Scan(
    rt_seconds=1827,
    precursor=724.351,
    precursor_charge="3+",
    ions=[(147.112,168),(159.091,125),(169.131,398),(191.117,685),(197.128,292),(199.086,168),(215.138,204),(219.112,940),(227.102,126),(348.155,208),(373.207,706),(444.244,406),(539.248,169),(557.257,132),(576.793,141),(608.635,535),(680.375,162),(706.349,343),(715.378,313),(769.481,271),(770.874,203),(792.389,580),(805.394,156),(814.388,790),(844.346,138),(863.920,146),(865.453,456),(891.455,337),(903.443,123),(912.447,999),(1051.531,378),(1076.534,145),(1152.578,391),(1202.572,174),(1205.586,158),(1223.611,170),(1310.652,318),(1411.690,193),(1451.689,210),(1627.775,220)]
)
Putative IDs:
1. FAEPVSETSATWGQHVAPEK, probability 99%
Elemental formula: C97H143N25O32 | Precursor neutral mass: 2170.031 Da | Order not shown by the fragments: F1-A2, G13-Q14, H15-V16, P18-E19
Fragment assignments:
y1: 147.11
imm(W): 159.09
a2: 191.12
internal PV: 197.13
b2: 219.11
internal EP: 227.10
b3: 348.16
y3: 373.21
y4: 444.24
y10^2: 576.79
y17^3: 608.64
y6: 680.38
y13^2: 706.35
y14^2: 770.87
y15^2: 814.39
y16^2: 863.92
y8: 865.45
y17-18^2: 903.44
y17^2: 912.45
y9: 1051.53
y10: 1152.58
y11: 1223.61
y12: 1310.65
y13: 1411.69
y15: 1627.78

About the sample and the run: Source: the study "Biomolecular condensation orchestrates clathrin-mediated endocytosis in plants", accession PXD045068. Sampled organism(s): Arabidopsis thaliana. PSB-D Arabidopsis cell suspension cultures expressing AtEH1-linker-TurboID; biotinylated proteins streptavidin-enriched and digested; LC-MS/MS on Q Exactive; Mascot search; enrichment scored against unrelated-bait TurboID datasets. Sample conditions: strain: PSB-D; material: cell suspension culture. Enzyme: trypsin. These spectra were measured on Q Exactive.